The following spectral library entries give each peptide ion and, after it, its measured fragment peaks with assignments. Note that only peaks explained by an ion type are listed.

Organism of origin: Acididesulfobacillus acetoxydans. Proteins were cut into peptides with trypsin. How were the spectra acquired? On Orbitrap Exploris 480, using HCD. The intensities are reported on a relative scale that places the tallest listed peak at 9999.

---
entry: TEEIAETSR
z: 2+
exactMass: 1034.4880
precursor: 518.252
MZ: [102.055, 157.108, 158.093, 175.120, 203.104, 231.099, 262.151, 360.141, 363.198, 492.247, 563.280, 676.365, 787.386, 805.408, 934.438]
h: [1472, 385, 1549, 4502, 6594, 5717, 469, 3484, 1437, 1910, 8708, 5431, 731, 9999, 778]
assignment: ["imm E", "y1-H2O", "y1-NH3", "y1", "a2", "b2", "y2", "b3", "y3", "y4", "y5", "y6", "y7-H2O", "y7", "y8"]
Estimated probability: 99%

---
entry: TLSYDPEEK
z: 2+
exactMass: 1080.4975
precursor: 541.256
MZ: [129.103, 130.088, 136.076, 147.114, 187.145, 199.110, 215.140, 227.104, 258.147, 276.158, 302.171, 356.148, 471.173, 502.253, 617.282, 780.344, 867.377]
h: [1394, 238, 420, 420, 9999, 327, 2237, 419, 301, 796, 182, 674, 223, 5903, 1114, 757, 6777]
assignment: ["y1-H2O", "y1-NH3", "imm Y", "y1", "a2", "int(PE-CO)", "b2", "int(PE)", "y2-H2O", "y2", "b3", "int(PEE)", "int(DPEE)", "y4", "y5", "y6", "y7"]
Estimated probability: 99%

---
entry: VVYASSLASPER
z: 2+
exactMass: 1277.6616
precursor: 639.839
MZ: [102.055, 136.076, 171.150, 175.120, 199.145, 207.113, 235.109, 235.144, 263.139, 362.211, 384.191, 401.217, 433.247, 488.249, 559.288, 630.844, 672.367, 759.409, 846.437, 917.480, 1080.536, 1179.591]
h: [827, 4204, 6266, 3106, 4241, 1531, 1363, 606, 634, 1647, 617, 1687, 542, 2942, 4933, 1288, 1880, 2481, 7386, 5622, 9999, 846]
assignment: ["imm E", "imm Y", "a2", "y1", "b2", "int(YA-CO)", "int(YA)", "int(VY-CO)", "int(VY)", "b3", "y3-NH3", "y3", "b4", "y4", "y5", "precursor-H2O++", "y6", "y7", "y8", "y9", "y10", "y11"]
Estimated probability: 99%